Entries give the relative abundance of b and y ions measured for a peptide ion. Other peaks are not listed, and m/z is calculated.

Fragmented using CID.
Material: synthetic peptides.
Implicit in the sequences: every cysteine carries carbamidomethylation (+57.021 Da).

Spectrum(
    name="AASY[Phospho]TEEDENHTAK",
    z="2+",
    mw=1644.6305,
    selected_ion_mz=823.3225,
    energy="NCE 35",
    mz=[319.198, 456.257, 473.143, 570.299, 574.191, 587.255, 699.342, 703.233, 708.769, 714.751, 750.270, 752.285, 787.804, 814.369, 832.276, 943.412, 947.303, 1072.454, 1076.346, 1173.502, 1190.389, 1327.447, 1416.531, 1428.495, 1499.532, 1503.563],
    intensity=[5, 6, 4, 9, 2, 2, 29, 5, 13, 1, 1, 51, 7, 100, 2, 24, 17, 18, 5, 34, 4, 9, 2, 3, 9, 1],
    ann=["y3", "y4", "b4", "y5", "b5", "y10++", "y6", "b6", "y11++", "b12++", "b13++", "y12++", "y13++", "y7", "b7", "y8", "b8", "y9", "b9", "y10", "b10", "b11", "y11", "b12", "b13", "y12"]
)

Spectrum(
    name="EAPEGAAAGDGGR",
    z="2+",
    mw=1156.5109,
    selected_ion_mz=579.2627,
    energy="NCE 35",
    mz=[289.162, 404.189, 461.210, 479.223, 484.204, 514.741, 532.247, 555.241, 603.284, 626.278, 674.322, 697.315, 731.343, 957.438],
    intensity=[3, 2, 19, 100, 2, 2, 14, 3, 16, 2, 3, 5, 7, 2],
    ann=["y3", "y4", "y5", "y11++", "b5", "y12++", "y6", "b6", "y7", "b7", "y8", "b8", "y9", "y11"]
)

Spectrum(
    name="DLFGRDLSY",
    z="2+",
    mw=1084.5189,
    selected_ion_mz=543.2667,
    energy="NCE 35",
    mz=[182.081, 229.118, 269.113, 295.158, 376.187, 382.197, 409.214, 429.211, 433.208, 452.730, 485.753, 497.224, 589.309, 653.325, 704.336, 710.347, 817.420, 857.415, 904.452],
    intensity=[42, 27, 42, 3, 16, 2, 1, 100, 4, 26, 4, 6, 6, 4, 3, 53, 65, 72, 93],
    ann=["y1", "b2", "y2", "b5++", "b3", "y3", "b7++", "y7++", "b4", "b8++", "y8++", "y4", "b5", "y5", "b6", "y6", "b7", "y7", "b8"]
)

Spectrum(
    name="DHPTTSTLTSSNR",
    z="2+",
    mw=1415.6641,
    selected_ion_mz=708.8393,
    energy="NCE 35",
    mz=[253.093, 376.194, 451.194, 463.226, 534.270, 552.241, 564.274, 582.796, 651.326, 677.358, 778.405, 853.405, 865.437, 954.453, 966.485, 1067.533, 1164.585],
    intensity=[35, 1, 1, 4, 2, 1, 9, 30, 15, 5, 4, 2, 7, 2, 8, 6, 100],
    ann=["b2", "y3", "b4", "y4", "y10++", "b5", "y5", "y11++", "y12++", "y6", "y7", "b8", "y8", "b9", "y9", "y10", "y11"]
)

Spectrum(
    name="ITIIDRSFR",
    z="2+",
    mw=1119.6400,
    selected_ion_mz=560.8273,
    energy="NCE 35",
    mz=[175.119, 215.139, 283.164, 322.187, 328.223, 340.677, 397.219, 409.219, 441.307, 453.761, 473.771, 504.285, 565.320, 680.347, 712.435, 793.432, 799.467, 906.516, 946.536],
    intensity=[9, 8, 100, 6, 3, 2, 7, 29, 3, 13, 1, 17, 4, 3, 7, 3, 4, 2, 16],
    ann=["y1", "b2", "y4++", "y2", "b3", "y5++", "y6++", "y3", "b4", "y7++", "b8++", "y8++", "y4", "y5", "b6", "y6", "b7", "y7", "b8"]
)

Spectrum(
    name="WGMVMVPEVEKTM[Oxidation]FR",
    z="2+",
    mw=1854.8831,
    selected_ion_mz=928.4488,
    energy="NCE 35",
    mz=[375.149, 463.742, 469.223, 474.217, 528.263, 570.270, 576.790, 605.257, 626.324, 643.817, 691.844, 694.341, 698.365, 704.326, 741.378, 767.859, 801.379, 806.898, 827.408, 835.409, 841.393, 1029.490, 1055.519, 1152.572, 1158.532, 1251.640, 1286.627, 1382.681, 1387.675, 1481.749, 1612.790, 1681.779],
    intensity=[5, 1, 4, 8, 7, 6, 6, 12, 4, 2, 4, 3, 5, 18, 8, 4, 2, 11, 9, 11, 9, 2, 2, 100, 2, 15, 2, 10, 7, 3, 3, 3],
    ann=["b3", "y7++", "y3", "b4", "y8++", "y4", "y9++", "b5", "y10++", "b11++", "y11++", "b12++", "y5", "b6", "y12++", "b13++", "b7", "y13++", "y6", "y14++", "b14++", "b9", "y8", "y9", "b10", "y10", "b11", "y11", "b12", "y12", "y13", "b14"]
)

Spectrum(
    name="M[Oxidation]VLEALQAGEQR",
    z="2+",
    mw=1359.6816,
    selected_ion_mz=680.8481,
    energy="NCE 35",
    mz=[247.111, 303.178, 360.195, 432.220, 489.238, 557.796, 560.275, 673.359, 688.337, 801.417, 872.458, 929.476, 1001.501, 1058.519, 1114.585, 1186.577, 1213.654],
    intensity=[13, 15, 27, 25, 95, 8, 96, 28, 47, 88, 100, 22, 57, 15, 42, 7, 2],
    ann=["b2", "y2", "b3", "y3", "b4", "y10++", "b5", "b6", "y6", "b7", "y8", "b9", "y9", "b10", "y10", "b11", "y11"]
)

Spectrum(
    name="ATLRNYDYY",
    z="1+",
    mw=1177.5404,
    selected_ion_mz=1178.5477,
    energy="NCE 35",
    mz=[442.277, 556.320, 719.383, 737.278, 834.410, 997.474, 1006.463],
    intensity=[3, 2, 2, 3, 100, 9, 1],
    ann=["b4", "b5", "b6", "y5", "b7", "b8", "y7"]
)

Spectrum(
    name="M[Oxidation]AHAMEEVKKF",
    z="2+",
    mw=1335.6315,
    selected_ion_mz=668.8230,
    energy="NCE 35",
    mz=[294.181, 325.697, 356.139, 408.654, 422.276, 427.176, 458.189, 521.345, 522.236, 558.216, 559.787, 586.284, 595.305, 650.387, 687.259, 779.430, 816.302, 910.470, 915.370, 981.507, 1043.465, 1118.566, 1189.603],
    intensity=[15, 1, 12, 5, 13, 6, 1, 8, 7, 7, 62, 100, 10, 46, 9, 4, 22, 15, 41, 9, 31, 3, 1],
    ann=["y2", "y5++", "b3", "b7++", "y3", "b4", "b8++", "y4", "b9++", "b5", "y9++", "b10++", "y10++", "y5", "b6", "y6", "b7", "y7", "b8", "y8", "b9", "y9", "y10"]
)

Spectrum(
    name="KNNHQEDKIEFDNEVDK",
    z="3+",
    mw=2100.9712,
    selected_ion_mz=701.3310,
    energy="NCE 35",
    mz=[243.145, 262.140, 302.650, 311.656, 357.188, 360.164, 361.208, 433.698, 490.251, 494.247, 497.739, 498.219, 554.761, 604.294, 618.802, 622.306, 676.322, 692.336, 719.321, 740.844, 749.850, 751.348, 804.873, 806.871, 866.375, 871.392, 873.402, 920.927, 930.424, 978.440, 987.445, 994.470, 995.432, 1107.554, 1108.516, 1236.597, 1480.680],
    intensity=[7, 8, 2, 4, 15, 6, 10, 5, 3, 9, 23, 8, 97, 37, 70, 12, 39, 100, 22, 13, 22, 25, 6, 5, 85, 10, 52, 22, 7, 44, 12, 15, 84, 4, 29, 3, 1],
    ann=["b2", "y2", "y5++", "b5++", "b3", "y6++", "y3", "y7++", "y4", "b4", "b8++", "y8++", "y9++", "y5", "b10++", "b5", "y11++", "b11++", "y6", "y12++", "b12++", "b6", "y13++", "b13++", "b7", "b14++", "y14++", "b15++", "y15++", "b16++", "y16++", "b8", "y8", "b9", "y9", "b10", "y12"]
)

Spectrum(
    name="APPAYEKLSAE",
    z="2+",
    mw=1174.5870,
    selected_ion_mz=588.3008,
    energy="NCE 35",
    mz=[169.097, 219.098, 266.150, 306.130, 337.187, 419.214, 435.740, 455.729, 479.256, 500.250, 504.256, 514.774, 547.309, 552.782, 629.293, 676.351, 757.388, 839.415, 870.472, 910.452, 957.504, 1007.504, 1028.541],
    intensity=[3, 3, 3, 1, 8, 3, 2, 2, 2, 14, 74, 8, 14, 52, 7, 13, 6, 15, 5, 6, 8, 100, 7],
    ann=["b2", "y2", "b3", "y3", "b4", "y4", "b8++", "y8++", "b9++", "b5", "y9++", "b10++", "y5", "y10++", "b6", "y6", "b7", "y7", "b8", "y8", "b9", "y9", "b10"]
)